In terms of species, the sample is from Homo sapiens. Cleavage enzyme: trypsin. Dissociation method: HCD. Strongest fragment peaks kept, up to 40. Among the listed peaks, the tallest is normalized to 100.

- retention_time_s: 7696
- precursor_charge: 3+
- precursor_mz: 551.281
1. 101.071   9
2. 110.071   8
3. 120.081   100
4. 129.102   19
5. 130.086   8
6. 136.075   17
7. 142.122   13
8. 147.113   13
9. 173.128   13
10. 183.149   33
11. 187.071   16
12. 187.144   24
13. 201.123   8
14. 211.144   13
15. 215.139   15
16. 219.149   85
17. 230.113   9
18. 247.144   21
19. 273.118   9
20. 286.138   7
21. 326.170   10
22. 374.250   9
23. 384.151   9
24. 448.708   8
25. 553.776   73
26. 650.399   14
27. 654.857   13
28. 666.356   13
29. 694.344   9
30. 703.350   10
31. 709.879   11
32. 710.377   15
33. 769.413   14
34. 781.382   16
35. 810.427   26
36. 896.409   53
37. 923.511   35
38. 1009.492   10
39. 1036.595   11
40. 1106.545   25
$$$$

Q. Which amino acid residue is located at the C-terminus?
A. Lysine [K].

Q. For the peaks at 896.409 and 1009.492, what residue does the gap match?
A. Gap 113.083: leucine or isoleucine (L/I), residue mass 113.084.

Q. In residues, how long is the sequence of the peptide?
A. 14 residues.

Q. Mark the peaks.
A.
147.113  y1
666.356  y5
781.382  y6
896.409  y7
448.708  y7(2+)
1009.492  y8
1106.545  y9
553.776  y9(2+)
703.350  y12(2+)
247.144  b2
129.102  y1-18
130.086  y1-17
694.344  y12-18(2+)
219.149  a2
183.149  internal LP-28
187.071  internal EG
211.144  internal LP
286.138  internal VEG
326.170  internal PIN[+0.9840]
120.081  imm F

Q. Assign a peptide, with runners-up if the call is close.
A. FVEGLPIN[+0.9840]DFSREK
Posterior probability: 99%

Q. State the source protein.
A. Malate dehydrogenase, cytoplasmic (MDH1, P40925), residues 299 to 312.

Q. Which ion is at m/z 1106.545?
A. The ion y9 accounts for m/z 1106.545: the last 9 residues (PINDFSREK), charge 1+.

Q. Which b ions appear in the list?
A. b2.